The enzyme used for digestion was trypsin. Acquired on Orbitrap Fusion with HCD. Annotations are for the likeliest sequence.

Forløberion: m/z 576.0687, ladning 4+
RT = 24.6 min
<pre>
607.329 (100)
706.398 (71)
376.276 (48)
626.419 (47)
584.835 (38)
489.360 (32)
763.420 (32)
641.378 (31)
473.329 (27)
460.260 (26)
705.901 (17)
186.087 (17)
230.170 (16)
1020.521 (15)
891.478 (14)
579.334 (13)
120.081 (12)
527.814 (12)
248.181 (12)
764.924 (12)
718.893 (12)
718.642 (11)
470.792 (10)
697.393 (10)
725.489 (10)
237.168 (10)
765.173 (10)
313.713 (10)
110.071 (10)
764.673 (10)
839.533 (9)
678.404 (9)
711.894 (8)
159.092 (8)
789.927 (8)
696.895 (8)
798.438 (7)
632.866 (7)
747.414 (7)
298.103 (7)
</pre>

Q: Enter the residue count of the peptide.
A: 16 residues long.

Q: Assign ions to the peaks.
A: 376.276 -> y1; 489.360 -> y2; 626.419 -> y3; 313.713 -> y3++; 725.489 -> y4; 839.533 -> y5; 470.792 -> y6++; 527.814 -> y7++; 584.835 -> y8++; 641.378 -> y9++; 705.901 -> y10++; 798.438 -> y12++; 460.260 -> b2; 607.329 -> b3; 706.398 -> b4; 763.420 -> b5; 891.478 -> b6; 1020.521 -> b7; 632.866 -> y9-NH3++; 696.895 -> y10-H2O++; 697.393 -> y10-NH3++; 789.927 -> y12-NH3++; 579.334 -> a3; 678.404 -> a4; 186.087 -> int(GQ); 110.071 -> immonium H; 120.081 -> immonium F; 230.170 -> intact tag

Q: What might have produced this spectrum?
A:
1. (tmt)-ETFVGQELNNTNVHLK(tmt) | high, 99%

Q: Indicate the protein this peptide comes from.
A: Actin-like protein 7A (ACTL7A, Q9Y615), residues 115 to 130.

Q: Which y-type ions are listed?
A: y1, y2, y3, y4, y5, y6, y7, y8, y9, y10 and y12.

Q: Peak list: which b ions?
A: b2, b3, b4, b5, b6 and b7.